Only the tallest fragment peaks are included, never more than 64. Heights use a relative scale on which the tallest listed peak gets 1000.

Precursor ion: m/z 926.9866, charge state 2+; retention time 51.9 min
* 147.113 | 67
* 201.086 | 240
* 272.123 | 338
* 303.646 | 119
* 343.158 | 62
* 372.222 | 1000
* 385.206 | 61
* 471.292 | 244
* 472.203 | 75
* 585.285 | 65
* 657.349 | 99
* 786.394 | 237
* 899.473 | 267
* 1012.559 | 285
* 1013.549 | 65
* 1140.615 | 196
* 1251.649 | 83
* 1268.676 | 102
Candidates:
- AEAAELQQLLEADVPGAK: 99%
Chemical formula: C80H133N21O29
Error: +0.5 ppm
Matched intensity: 95%
Protein match: Peptidyl-dipeptidase Dcp (RAM_23615, A0A9R0NYY4)
Location: 316-333
Measured neutral mass: 1851.959 Da
Marked peaks: 147.11 [y1] | 372.22 [y4] | 471.29 [y5] | 657.35 [y7] | 786.39 [y8] | 899.47 [y9] | 1012.56 [y10] | 1140.62 [y11] | 1268.68 [y12] | 201.09 [b2] | 272.12 [b3] | 343.16 [b4] | 472.20 [b5] | 585.29 [b6] | 1251.65 [y12-17] | 385.21 [internal AAEL]

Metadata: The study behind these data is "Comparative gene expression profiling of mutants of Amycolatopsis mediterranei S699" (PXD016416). Organism: Amycolatopsis mediterranei S699. Experimental condition: material: cells. The peptides come from proteins digested with trypsin. Note that the instrument was Q Exactive.